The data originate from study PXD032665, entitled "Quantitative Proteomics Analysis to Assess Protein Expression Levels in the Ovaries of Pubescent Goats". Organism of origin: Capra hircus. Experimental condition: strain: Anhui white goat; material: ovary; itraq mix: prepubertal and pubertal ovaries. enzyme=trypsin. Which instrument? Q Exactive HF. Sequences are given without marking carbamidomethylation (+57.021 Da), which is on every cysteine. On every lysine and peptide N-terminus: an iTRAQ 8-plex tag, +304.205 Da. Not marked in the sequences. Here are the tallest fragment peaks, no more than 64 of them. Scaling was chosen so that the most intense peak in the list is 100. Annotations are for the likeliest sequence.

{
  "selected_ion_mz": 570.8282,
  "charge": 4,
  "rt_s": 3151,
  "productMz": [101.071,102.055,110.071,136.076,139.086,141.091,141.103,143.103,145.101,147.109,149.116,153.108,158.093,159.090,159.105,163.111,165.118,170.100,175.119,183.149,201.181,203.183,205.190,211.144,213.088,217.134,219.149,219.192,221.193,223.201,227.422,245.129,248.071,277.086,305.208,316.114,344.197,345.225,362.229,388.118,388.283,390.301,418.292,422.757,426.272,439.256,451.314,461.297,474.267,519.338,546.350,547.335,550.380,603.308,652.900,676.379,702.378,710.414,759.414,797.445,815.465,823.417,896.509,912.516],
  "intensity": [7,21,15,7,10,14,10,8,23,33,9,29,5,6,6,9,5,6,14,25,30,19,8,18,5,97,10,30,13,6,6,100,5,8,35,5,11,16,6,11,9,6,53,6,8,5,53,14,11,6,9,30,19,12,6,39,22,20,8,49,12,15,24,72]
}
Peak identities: immonium E at 102.055; y1-NH3 at 158.093; y1 at 175.119; int. EEG at 316.114; y3 at 345.225; a1 at 390.301; b1 at 418.292; int. PLVE at 439.256; y4 at 474.267; a2 at 519.338; b2 at 547.335; y5 at 603.308; b3 at 676.379; y6 at 702.378; b4-CH4SO at 759.414; y7-H2O at 797.445; y7 at 815.465; b4 at 823.417; y8 at 912.516
Sequence: LEEM[Oxidation]LKPLVEEGLR
Posterior probability: 99%
Runners-up: none found
Precursor error: -8.0 ppm; Explained intensity: 33%; Bonds covered: 11 of 13; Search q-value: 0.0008; Taxon: Capra hircus; Observed mass: 2279.284 Da